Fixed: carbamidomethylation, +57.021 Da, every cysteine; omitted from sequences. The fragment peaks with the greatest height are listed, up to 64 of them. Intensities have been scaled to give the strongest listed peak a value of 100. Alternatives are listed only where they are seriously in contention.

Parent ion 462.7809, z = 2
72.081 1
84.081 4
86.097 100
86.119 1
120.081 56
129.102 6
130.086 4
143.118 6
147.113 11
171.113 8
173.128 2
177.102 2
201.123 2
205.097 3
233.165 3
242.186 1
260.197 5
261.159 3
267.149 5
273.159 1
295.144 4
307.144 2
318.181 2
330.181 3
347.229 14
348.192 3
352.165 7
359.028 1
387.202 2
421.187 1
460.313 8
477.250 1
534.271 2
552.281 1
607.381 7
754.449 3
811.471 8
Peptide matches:
#1 LGFFISLK | very strong, 99%
Mods: none; Theoretical neutral mass: 923.5480 Da; Explained intensity: 95%; Cleavages seen: 7 of 7; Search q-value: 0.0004; Protein's organism: Plasmodium falciparum; Observed mass: 923.547 Da
Assignments: y1 147.113, y2 260.197, y3 347.229, y4 460.313, y5 607.381, y6 754.449, y7 811.471, b2 171.113, b3 318.181, y1-H2O 129.102, y1-NH3 130.086, y2-H2O 242.186, a2 143.118, IS-CO internal 173.128, GF-CO internal 177.102, IS internal 201.123, GF internal 205.097, FI-CO internal 233.165, FI internal 261.159, FF-CO internal 267.149, FF internal 295.144, FIS-H2O internal 330.181, FIS internal 348.192, GFF internal 352.165, imm K-NH3 84.081, imm L/I 86.097, imm F 120.081

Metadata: Derived from Plasmodium falciparum 3D7. Sample conditions: strain: 3D7; genotype: PfMed31 HA-tagged; treatment: bait: PfMed31-HA. Proteins were digested with trypsin. Which instrument? Q Exactive.